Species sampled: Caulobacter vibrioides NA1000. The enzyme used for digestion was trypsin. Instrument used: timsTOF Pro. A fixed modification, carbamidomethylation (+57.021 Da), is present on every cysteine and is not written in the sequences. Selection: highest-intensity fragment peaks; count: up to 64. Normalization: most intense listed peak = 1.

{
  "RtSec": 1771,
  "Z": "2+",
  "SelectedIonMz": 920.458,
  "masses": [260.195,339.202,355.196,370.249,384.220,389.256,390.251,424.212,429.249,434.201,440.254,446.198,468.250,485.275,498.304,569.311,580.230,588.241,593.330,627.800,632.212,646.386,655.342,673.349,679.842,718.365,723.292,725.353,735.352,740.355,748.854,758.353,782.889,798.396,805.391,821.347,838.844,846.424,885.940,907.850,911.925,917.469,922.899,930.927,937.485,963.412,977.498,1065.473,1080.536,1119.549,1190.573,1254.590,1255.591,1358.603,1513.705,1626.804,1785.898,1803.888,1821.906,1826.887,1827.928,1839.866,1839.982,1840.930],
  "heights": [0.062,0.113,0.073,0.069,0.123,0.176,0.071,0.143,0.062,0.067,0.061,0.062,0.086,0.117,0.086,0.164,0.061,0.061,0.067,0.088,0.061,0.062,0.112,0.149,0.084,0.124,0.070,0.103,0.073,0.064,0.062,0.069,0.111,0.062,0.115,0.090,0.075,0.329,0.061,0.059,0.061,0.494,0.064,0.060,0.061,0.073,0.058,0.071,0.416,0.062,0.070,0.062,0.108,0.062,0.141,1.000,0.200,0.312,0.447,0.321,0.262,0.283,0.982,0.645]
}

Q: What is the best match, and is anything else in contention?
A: NVIGTTSSYAQDTNQLK - 99%

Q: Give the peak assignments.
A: {"260.20": "y2", "384.22": "b4", "468.25": "b5-NH3", "485.28": "b5", "627.80": "y11^2", "655.34": "b7-H2O", "673.35": "b7", "718.37": "y6", "748.85": "y14-NH3^2", "805.39": "y15-NH3^2", "846.42": "y7", "917.47": "y8", "1080.54": "y9", "1254.59": "y11", "1513.71": "y14", "1626.80": "y15"}

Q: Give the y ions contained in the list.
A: y2, y6, y7, y8, y9, y11, y14 and y15.

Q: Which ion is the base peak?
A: mz=1626.804; ion=y15; description=the last 15 residues (IGTTSSYAQDTNQLK), charge 1+

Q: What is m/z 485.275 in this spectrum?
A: The m/z 485.275 peak is b5, meaning the first 5 residues (NVIGT), charge 1+.